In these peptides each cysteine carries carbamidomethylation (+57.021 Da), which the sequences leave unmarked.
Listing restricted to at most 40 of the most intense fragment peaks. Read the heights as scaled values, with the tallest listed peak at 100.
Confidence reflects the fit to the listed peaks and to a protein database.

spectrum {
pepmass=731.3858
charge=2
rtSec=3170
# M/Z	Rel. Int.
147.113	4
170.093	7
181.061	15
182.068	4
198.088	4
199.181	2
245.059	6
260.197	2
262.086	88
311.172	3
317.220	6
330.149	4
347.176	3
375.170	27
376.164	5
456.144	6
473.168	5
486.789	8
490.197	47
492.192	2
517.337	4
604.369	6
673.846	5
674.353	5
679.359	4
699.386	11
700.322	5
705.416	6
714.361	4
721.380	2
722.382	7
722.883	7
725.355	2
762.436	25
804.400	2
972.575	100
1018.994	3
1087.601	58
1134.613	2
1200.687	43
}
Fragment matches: {"147.11": "y1", "198.09": "b2-CH4SO", "245.06": "b2-NH3", "260.20": "y2", "262.09": "b2", "311.17": "b3-CH4SO", "317.22": "y3", "347.18": "a3", "375.17": "b3", "473.17": "b4-NH3", "486.79": "y10^2", "490.20": "b4", "517.34": "y5", "604.37": "y6", "699.39": "precursor-CH4SO^2", "705.42": "y7", "722.38": "precursor-H2O^2", "722.88": "precursor-H2O^2+i", "762.44": "y8", "972.58": "y10", "1087.60": "y11", "1200.69": "y12"}
Putative IDs:
  NM(ox)IDPLGTSSLGLK (confident, 99%)
Modified residues: oxidation on M2
Molecular formula: C62H108N16O22S
Calculated mass: 1460.7545 Da
Error: +1.8 ppm
Protein match: Sodium- and chloride-dependent glycine transporter 2 (SLC6A5, Q9Y345)
Taxon: Homo sapiens
Stretches of unproven order: N1-M2, P5-L6, S10-L11

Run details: Sample organism: Homo sapiens. For digestion, trypsin was used. Fragmentation | HCD.